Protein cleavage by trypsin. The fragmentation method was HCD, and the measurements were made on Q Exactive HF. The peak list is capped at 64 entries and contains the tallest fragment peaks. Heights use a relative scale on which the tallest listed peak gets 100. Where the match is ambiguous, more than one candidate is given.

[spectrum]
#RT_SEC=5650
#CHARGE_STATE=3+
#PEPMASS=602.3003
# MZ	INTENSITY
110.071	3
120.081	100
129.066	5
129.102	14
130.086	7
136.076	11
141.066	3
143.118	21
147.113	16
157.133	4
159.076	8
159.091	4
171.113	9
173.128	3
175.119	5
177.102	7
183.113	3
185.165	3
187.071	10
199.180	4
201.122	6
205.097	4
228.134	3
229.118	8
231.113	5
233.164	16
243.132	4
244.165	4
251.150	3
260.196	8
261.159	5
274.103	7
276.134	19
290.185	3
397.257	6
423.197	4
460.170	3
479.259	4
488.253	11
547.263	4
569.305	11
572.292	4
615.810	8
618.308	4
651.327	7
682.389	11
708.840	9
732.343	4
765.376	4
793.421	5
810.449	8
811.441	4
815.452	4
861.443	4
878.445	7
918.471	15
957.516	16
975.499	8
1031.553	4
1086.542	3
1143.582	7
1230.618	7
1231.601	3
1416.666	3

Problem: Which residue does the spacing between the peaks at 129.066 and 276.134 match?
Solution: The residue mass of phenylalanine (F) is 147.068, which matches the gap of 147.068.

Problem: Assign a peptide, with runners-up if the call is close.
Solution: AGFIDASGEFQLD(+57.02)HIK (highly likely); or AGFIDASGEFQLDH(+57.02)IK (less likely)
The fragments leave the site open.

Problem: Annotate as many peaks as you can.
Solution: 147.113 [y1], 260.196 [y2], 397.257 [y3], 569.305 [y4], 682.389 [y5], 810.449 [y6], 957.516 [y7], 479.259 [y7++], 1143.582 [y9], 572.292 [y9++], 1230.618 [y10], 615.810 [y10++], 651.327 [y11++], 1416.666 [y12], 708.840 [y12++], 765.376 [y13++], 129.066 [b2], 276.134 [b3], 129.102 [y1-H2O], 130.086 [y1-NH3], 793.421 [y6-NH3], 141.066 [AS-H2O internal], 159.076 [AS internal], 177.102 [GF-CO internal], 187.071 [DA internal], 201.122 [ID-CO internal], 205.097 [GF internal], 229.118 [ID internal], 233.164 [FI-CO internal], 251.150 [HI internal], 261.159 [FI internal], 274.103 [DAS internal], 423.197 [LD(+57.02)H internal], 110.071 [imm(H)], 120.081 [imm(F)]

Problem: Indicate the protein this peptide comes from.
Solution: Uncharacterized protein (GEV33_006798, A0A8J6HLZ5), residues 300 to 315 (shared; other genes: 2).

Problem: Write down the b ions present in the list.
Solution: b2 and b3.